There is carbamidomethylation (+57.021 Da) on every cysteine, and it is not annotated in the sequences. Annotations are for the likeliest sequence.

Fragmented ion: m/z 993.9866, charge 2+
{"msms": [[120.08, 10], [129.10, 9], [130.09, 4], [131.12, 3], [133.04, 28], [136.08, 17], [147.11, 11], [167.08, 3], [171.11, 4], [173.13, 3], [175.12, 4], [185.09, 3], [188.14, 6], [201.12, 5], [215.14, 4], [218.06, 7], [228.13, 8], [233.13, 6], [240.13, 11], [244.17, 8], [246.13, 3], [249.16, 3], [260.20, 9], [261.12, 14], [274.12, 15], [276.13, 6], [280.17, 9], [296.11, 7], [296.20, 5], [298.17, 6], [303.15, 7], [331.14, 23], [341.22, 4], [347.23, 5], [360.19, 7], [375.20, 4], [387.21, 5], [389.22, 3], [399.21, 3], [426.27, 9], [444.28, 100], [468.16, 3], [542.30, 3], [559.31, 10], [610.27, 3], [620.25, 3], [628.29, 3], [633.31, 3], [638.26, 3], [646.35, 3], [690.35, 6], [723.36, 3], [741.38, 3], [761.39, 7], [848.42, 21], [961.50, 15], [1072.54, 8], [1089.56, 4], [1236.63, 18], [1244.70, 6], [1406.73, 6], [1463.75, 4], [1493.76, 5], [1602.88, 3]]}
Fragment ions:
- y1 +K, 147.11
- y2 +L, 260.20
- y3 +S, 347.23
- y4 +P, 444.28
- y5 +D, 559.31
- y6 +M, 690.35
- y7 +A, 761.39
- y8 +S, 848.42
- y9 +L, 961.50
- y10 +Q, 1089.56
- y11 +F, 1236.63
- y13 +GL, 1406.73
- y14 +S, 1493.76
- b2 +LG, 171.11
- b3 +C, 331.14
- b6 +YSG, 638.26
- y1-H2O, 129.10
- y1-NH3, 130.09
- y4-H2O, 426.27
- y10-NH3, 1072.54
- b6-H2O, 620.25
- a3, 303.15
- PS-H2O internal, 167.08
- LS-CO internal, 173.13
- PS internal, 185.09
- LS internal, 201.12
- GC internal, 218.06
- FQ internal, 276.13
- PSL-H2O internal, 280.17
- PSL internal, 298.17
- GCYS internal, 468.16
- imm(F), 120.08
- imm(C(cam)), 133.04
- imm(Y), 136.08
Leading candidate: LGCYSGLFQLSAMDPSLK, very strong
PTMs: only the fixed ones
Formula: C88H139N21O27S2
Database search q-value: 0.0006
Measured neutral mass: 1985.959 Da
Order taken from the database: L1-G2

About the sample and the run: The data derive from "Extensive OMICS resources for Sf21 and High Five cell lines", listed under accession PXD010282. Organisms in this study: Spodoptera frugiperda and Trichoplusia ni. Conditions of this sample: strain: Sf21; material: cells; extract: tryptic peptides, high pH reversed-phase prefractionated; method: MaxQuant Andromeda peak list, HCD FTMS. Enzyme used for proteolysis: trypsin. Fragments with a clear isotope pattern were recalculated as singly charged ions.